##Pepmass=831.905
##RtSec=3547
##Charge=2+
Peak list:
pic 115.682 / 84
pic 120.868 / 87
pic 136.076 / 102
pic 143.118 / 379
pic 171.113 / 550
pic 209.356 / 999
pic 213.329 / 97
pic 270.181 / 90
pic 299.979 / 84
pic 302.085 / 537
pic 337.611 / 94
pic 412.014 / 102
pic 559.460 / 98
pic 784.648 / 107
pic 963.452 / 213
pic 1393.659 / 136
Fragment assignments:
  963.452 y9
  1393.659 y13
  171.113 b2
  270.181 b3
  143.118 a2
Best match: AVVDSDLSDEEVGTVK (uncertain)
Neutral mass: 1661.795 Da

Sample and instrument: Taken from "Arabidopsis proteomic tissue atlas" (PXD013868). This sample is of Arabidopsis thaliana origin. Conditions of this sample: strain: Columbia-0; genotype: wild type. The sample was digested using trypsin. Instrument: Q Exactive HF (fragmentation by HCD).